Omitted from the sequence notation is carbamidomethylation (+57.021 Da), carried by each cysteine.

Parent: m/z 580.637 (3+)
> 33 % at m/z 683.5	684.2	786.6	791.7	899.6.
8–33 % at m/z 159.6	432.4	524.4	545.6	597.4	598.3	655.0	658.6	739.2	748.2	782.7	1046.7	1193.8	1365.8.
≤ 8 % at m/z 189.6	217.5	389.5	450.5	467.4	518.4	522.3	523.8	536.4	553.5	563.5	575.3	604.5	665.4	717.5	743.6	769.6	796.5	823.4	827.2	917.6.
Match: SASEGDFFIQLLKER [confident]
PTMs: none | Chemical formula: C78H122N20O25 | Theoretical neutral mass: 1738.8890 Da | Explained intensity: 71% | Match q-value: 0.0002
Fragment ions: 545.6 (y4), 658.6 (y5), 786.6 (y6), 899.6 (y7), 450.5 (y7^2+), 1046.7 (y8), 523.8 (y8^2+), 1193.8 (y9), 597.4 (y9^2+), 1365.8 (y11), 683.5 (y11^2+), 748.2 (y12^2+), 791.7 (y13^2+), 827.2 (y14^2+), 769.6 (y6-NH3), 739.2 (y12-H2O^2+), 782.7 (y13-H2O^2+), 823.4 (b8-H2O), 432.4 (y3 or b5), 655.0 (y10^2+ or b12^2+)

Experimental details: Conditions of this sample: run type: fraction series; organism: Candidatus Nanohaloarchaeum antarcticus with Halorubrum lacusprofundi (enrichment co-culture); material: cells (whole cell protein extract); extract: SDS-PAGE gel slice, in-gel trypsin digest; fraction: gel slice below 52 kDa. Proteins were cut into peptides with trypsin. Which instrument? Orbitrap Fusion Lumos. MS2 resolution: low (0.5 m/z tolerance).